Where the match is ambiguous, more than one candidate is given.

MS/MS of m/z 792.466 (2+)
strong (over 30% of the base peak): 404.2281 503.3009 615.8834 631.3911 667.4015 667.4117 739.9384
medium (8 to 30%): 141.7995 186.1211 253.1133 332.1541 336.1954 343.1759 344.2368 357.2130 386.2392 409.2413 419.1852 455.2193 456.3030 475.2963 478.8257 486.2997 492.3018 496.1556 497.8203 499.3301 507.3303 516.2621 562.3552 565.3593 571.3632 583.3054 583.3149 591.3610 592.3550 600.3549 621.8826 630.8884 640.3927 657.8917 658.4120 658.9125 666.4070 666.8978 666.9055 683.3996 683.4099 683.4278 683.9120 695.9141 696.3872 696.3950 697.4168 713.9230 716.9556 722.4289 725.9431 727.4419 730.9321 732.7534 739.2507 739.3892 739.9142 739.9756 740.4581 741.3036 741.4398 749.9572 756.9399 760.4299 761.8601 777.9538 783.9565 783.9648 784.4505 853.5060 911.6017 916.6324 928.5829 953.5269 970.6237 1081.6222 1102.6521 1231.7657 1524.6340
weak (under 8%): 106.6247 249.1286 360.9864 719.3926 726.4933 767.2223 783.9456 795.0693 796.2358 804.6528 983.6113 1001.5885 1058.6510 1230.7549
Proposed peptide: AFGKVKEKLKTTFS
Confidence in the match: very high
Modifications: none | Molecular formula: C74H122N18O20 | Calculated monoisotopic mass: 1582.9083 Da | Share of listed intensity explained: 42% | Bond coverage: 12 of 13 | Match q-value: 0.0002 | Taxon: Mus musculus | Measured neutral mass: 1582.917 Da
Ion assignments:
- y2, 253.1133
- internal-VKE, 357.2130
- internal-KEK, 386.2392
- b4, 404.2281
- y4, 455.2193
- b9-H2O++, 492.3018
- b5, 503.3009
- b10++, 565.3593
- y5, 583.3054
- b11++, 615.8834
- b6, 631.3911
- b12-NH3++, 657.8917
- b12++, 666.4070
- b12++ M+1, 666.9055
- b12++ M+2, 667.4015
- b12++ M+2, 667.4117
- y12++, 683.4099
- y12++ M+1, 683.9120
- y6, 696.3950
- b13-H2O++, 730.9321
- b13++, 739.9384
- y13++, 756.9399
- b7, 760.4299
- p-NH3++, 783.9456
- y8, 953.5269
- b9-H2O, 983.6113
- y9, 1081.6222
- b11, 1230.7549
- b11 M+1, 1231.7657

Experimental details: The sample comes from Mus musculus. Recorded for this sample: material: kidney; extract: endogenous peptide extract. The experiment did not involve protease digestion of the sample. Analysis was carried out on timsTOF HT.